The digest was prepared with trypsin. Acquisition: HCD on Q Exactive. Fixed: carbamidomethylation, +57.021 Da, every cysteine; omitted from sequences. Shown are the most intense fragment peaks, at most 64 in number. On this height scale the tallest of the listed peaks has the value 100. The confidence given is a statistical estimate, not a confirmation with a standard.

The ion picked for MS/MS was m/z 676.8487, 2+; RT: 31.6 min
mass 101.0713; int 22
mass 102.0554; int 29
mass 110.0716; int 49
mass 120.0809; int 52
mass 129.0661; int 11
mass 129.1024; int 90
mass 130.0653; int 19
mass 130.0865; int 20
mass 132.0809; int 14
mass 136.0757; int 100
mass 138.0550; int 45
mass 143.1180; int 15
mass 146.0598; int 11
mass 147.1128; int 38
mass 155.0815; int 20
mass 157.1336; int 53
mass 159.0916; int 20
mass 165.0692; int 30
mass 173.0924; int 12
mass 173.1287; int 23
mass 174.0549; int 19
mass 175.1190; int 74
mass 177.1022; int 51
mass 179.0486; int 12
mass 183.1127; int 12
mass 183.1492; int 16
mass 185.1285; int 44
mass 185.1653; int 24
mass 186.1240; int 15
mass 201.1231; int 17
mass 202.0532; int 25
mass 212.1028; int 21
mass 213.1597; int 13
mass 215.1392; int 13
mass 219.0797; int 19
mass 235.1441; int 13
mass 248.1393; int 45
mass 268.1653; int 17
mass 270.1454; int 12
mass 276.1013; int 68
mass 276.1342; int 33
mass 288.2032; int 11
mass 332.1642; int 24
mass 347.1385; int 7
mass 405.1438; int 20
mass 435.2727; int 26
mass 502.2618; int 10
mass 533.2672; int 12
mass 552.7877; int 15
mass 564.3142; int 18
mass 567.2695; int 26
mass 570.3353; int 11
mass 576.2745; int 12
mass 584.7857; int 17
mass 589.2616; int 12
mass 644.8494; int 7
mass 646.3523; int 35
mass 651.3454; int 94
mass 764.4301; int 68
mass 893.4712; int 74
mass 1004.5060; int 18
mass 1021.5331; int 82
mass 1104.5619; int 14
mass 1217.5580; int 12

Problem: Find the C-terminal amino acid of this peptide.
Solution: That is arginine (R).

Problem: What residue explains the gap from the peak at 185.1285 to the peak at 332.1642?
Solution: Taking the difference yields 147.0357, in agreement with methionine (M) with oxidation, residue mass 147.0354.

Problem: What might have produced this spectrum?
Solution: IAM(+15.99)QEISEFLR
Match probability: 99%

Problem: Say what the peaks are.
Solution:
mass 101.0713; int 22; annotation imm Q
mass 102.0554; int 29; annotation imm E
mass 110.0716; int 49; annotation ?
mass 120.0809; int 52; annotation imm F
mass 129.0661; int 11; annotation ?
mass 129.1024; int 90; annotation ?
mass 130.0653; int 19; annotation ?
mass 130.0865; int 20; annotation ?
mass 132.0809; int 14; annotation ?
mass 136.0757; int 100; annotation ?
mass 138.0550; int 45; annotation ?
mass 143.1180; int 15; annotation ?
mass 146.0598; int 11; annotation ?
mass 147.1128; int 38; annotation ?
mass 155.0815; int 20; annotation ?
mass 157.1336; int 53; annotation a2
mass 159.0916; int 20; annotation ?
mass 165.0692; int 30; annotation ?
mass 173.0924; int 12; annotation ?
mass 173.1287; int 23; annotation ?
mass 174.0549; int 19; annotation ?
mass 175.1190; int 74; annotation y1
mass 177.1022; int 51; annotation ?
mass 179.0486; int 12; annotation ?
mass 183.1127; int 12; annotation ?
mass 183.1492; int 16; annotation ?
mass 185.1285; int 44; annotation b2
mass 185.1653; int 24; annotation ?
mass 186.1240; int 15; annotation ?
mass 201.1231; int 17; annotation ?
mass 202.0532; int 25; annotation ?
mass 212.1028; int 21; annotation ?
mass 213.1597; int 13; annotation ?
mass 215.1392; int 13; annotation ?
mass 219.0797; int 19; annotation ?
mass 235.1441; int 13; annotation ?
mass 248.1393; int 45; annotation ?
mass 268.1653; int 17; annotation b3-CH4SO
mass 270.1454; int 12; annotation ?
mass 276.1013; int 68; annotation ?
mass 276.1342; int 33; annotation ?
mass 288.2032; int 11; annotation y2
mass 332.1642; int 24; annotation b3
mass 347.1385; int 7; annotation internal AM(+15.99)Q
mass 405.1438; int 20; annotation internal M(+15.99)QE
mass 435.2727; int 26; annotation y3
mass 502.2618; int 10; annotation y8-H2O^2+
mass 533.2672; int 12; annotation ?
mass 552.7877; int 15; annotation y9-CH4SO^2+
mass 564.3142; int 18; annotation y4
mass 567.2695; int 26; annotation ?
mass 570.3353; int 11; annotation ?
mass 576.2745; int 12; annotation y9-NH3^2+
mass 584.7857; int 17; annotation y9^2+
mass 589.2616; int 12; annotation b5
mass 644.8494; int 7; annotation precursor-CH4SO^2+
mass 646.3523; int 35; annotation ?
mass 651.3454; int 94; annotation y5
mass 764.4301; int 68; annotation y6
mass 893.4712; int 74; annotation y7
mass 1004.5060; int 18; annotation y8-NH3
mass 1021.5331; int 82; annotation y8
mass 1104.5619; int 14; annotation y9-CH4SO
mass 1217.5580; int 12; annotation ?

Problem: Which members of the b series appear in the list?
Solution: b2, b3 and b5.

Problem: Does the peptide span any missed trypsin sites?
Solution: Missed cleavages: none.

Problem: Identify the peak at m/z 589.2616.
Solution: Peak m/z 589.2616 -> b5: the first 5 residues (IAMQE), charge 1+.